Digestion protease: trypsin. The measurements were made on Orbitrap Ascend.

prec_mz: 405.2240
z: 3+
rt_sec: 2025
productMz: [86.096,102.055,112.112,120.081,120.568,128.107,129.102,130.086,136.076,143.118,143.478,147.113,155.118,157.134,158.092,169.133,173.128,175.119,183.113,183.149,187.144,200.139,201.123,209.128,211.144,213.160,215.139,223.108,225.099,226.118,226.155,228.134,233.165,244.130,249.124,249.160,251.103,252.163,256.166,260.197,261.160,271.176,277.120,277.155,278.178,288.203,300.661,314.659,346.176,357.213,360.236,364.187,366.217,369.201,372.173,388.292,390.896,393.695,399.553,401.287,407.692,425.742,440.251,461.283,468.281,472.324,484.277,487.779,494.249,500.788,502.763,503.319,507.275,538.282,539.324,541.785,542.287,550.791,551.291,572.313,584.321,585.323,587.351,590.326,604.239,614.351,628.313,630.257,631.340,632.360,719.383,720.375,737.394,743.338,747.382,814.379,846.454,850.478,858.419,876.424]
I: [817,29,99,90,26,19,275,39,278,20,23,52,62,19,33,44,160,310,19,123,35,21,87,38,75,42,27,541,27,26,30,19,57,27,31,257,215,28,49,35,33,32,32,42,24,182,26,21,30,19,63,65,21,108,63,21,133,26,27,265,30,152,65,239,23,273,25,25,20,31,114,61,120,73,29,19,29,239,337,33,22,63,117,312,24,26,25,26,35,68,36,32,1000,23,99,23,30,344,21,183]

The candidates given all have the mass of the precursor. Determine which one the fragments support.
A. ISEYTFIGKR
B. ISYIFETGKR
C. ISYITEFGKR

B = ISYIFETGKR. Series b and y, matched ions: 5 for A, 12 for B and 10 for C.

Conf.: 99%
Peak identities: y(1) +R = 175.119 | y(3) +GK = 360.236 | y(4) +T = 461.283 | y(5) +E = 590.326 | y(6) +F = 737.394 | y(6)^2 = 369.201 | y(7) +I = 850.478 | y(7)^2 = 425.742 | y(8)^2 +Y = 507.275 | y(9)^2 +S = 550.791 | b(2) +IS = 201.123 | b(3) +Y = 364.187 | y(1)-NH3 = 158.092 | y(5)-H2O = 572.313 | y(6)-H2O = 719.383 | y(6)-NH3 = 720.375 | y(9)-H2O^2 = 541.785 | b(2)-H2O = 183.113 | b(3)-H2O = 346.176 | a(2) = 173.128 | internal-SY-CO = 223.108 | internal-IF-CO = 233.165 | internal-FE-CO = 249.124 | internal-YI-CO = 249.160 | internal-SY = 251.103 | internal-IF = 261.160 | internal-FE = 277.120 | internal-YI = 277.155 | L/I immonium = 86.096 | E immonium = 102.055 | F immonium = 120.081 | Y immonium = 136.076